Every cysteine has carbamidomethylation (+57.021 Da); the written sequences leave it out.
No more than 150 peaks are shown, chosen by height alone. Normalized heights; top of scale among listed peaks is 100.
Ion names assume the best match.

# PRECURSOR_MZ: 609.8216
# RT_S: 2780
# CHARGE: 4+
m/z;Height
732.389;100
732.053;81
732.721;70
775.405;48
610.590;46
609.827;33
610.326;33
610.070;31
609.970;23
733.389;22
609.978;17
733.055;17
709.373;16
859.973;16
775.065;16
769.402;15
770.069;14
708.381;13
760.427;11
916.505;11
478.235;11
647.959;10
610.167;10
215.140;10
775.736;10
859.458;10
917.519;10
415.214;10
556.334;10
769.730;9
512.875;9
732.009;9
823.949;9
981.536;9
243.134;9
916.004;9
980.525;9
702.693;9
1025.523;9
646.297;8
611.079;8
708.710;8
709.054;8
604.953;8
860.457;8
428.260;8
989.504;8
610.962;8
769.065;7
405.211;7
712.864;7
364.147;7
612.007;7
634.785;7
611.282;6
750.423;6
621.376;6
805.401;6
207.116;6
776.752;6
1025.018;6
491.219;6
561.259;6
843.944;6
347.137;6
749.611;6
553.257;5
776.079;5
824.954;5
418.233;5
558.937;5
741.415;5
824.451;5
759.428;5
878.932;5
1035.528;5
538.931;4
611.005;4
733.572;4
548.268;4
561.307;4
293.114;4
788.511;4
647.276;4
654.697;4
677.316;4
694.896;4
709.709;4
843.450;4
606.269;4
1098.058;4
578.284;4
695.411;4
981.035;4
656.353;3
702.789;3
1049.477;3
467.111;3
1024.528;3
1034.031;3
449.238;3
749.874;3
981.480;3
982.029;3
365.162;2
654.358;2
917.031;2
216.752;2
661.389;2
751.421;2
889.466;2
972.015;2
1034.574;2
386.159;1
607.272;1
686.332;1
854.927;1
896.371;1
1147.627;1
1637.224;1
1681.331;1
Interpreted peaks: 1147.63 y9, 694.90 y11 2+, 759.43 y12 2+, 823.95 y13 2+, 859.46 y14 2+, 916.00 y15 2+, 980.53 y16 2+, 708.38 y17 3+, 732.05 y18 3+, 775.07 y19 3+, 243.13 b2, 606.27 b5, 405.21 y3-NH3, 750.42 y12-H2O 2+, 972.02 y16-NH3 2+, 215.14 a2, 609.83 prec 4+, 364.15 internal EAY, 607.27 b5 M+1, 708.71 y17 3+ M+1, 732.39 y18 3+ M+1, 732.72 y18 3+ M+2, 733.06 y18 3+ M+3, 824.45 y13 2+ M+1, 824.95 y13 2+ M+2, 916.51 y15 2+ M+1, 981.04 y16 2+ M+1
Putative peptide: IEAYELAEELKDIMRPLFQK (0.99)
Modified residues: none
Formula: C111H178N26O33S
Calculated monoisotopic mass: 2435.2770 Da
Share of listed intensity explained: 39%
Cleavages seen: 10 of 19
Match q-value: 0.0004
Precursor neutral mass: 2435.257 Da

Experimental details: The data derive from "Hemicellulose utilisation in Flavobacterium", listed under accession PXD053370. The sample analysed here came from Flavobacterium sp. F52. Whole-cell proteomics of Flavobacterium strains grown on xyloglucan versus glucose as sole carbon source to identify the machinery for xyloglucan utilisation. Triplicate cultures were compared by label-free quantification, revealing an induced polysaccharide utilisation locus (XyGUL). The sample: material: whole cells; medium: minimal A medium with glucose. The sample was digested using trypsin. The measurements were made on Orbitrap Fusion.